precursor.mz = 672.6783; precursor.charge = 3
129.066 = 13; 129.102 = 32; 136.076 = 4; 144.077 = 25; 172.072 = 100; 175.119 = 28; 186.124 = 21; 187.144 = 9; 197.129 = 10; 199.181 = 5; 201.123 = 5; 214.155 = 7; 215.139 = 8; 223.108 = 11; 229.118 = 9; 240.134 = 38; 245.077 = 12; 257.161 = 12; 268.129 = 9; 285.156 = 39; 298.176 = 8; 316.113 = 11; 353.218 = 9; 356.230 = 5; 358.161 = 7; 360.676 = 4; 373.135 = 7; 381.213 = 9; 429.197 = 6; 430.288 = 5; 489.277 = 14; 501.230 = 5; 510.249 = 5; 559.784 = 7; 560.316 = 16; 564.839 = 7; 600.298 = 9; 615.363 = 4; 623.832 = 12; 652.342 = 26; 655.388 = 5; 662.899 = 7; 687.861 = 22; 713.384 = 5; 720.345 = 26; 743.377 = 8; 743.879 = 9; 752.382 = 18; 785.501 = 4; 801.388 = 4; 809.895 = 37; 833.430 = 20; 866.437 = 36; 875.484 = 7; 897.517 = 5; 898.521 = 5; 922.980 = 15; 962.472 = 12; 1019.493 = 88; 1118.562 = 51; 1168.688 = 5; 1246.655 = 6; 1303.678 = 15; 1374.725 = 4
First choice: (carb)-QILDEAGKVGELC(cam)AGKER
Confidence: high
Modified residues: carbamylation on the N-terminus and carbamidomethylation on C13 | Elemental formula: C83H142N26O30S | Calculated monoisotopic mass: 2015.0106 Da | Protein: Vinculin (VCL, P18206) | Residues: 301-318 | Protein's organism: Homo sapiens
Fragment annotation: 175.119 [y1+], 489.277 [y4+], 560.316 [y5+], 720.345 [y6+], 360.676 [y6++], 833.430 [y7+], 962.472 [y8+], 1019.493 [y9+], 510.249 [y9++], 1118.562 [y10+], 559.784 [y10++], 1246.655 [y11+], 623.832 [y11++], 1303.678 [y12+], 652.342 [y12++], 1374.725 [y13+], 687.861 [y13++], 752.382 [y14++], 809.895 [y15++], 866.437 [y16++], 922.980 [y17++], 172.072 [b1+], 285.156 [b2+], 743.377 [y14-H2O++], 801.388 [y15-NH3++], 268.129 [b2-NH3+], 381.213 [b3-NH3+], 144.077 [a1+], 257.161 [a2+], 129.066 [internal AG], 186.124 [internal GK], 201.123 [internal LD-CO], 229.118 [internal LD], 245.077 [internal DE], 316.113 [internal DEA], 356.230 [internal AGKV], 358.161 [internal LDE], 373.135 [internal DEAG], 429.197 [internal LDEA], 743.879 [y14-H2O++ iso1]

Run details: Sample species: Homo sapiens. The sample: clinical group: histologically normal; time: fetal; material: testis; extract: basic reversed-phase peptide fractionation; method: basic reversed-phase fractionation, LTQ Orbitrap Elite; fraction: 19. For digestion, trypsin was used. Fragmentation | HCD.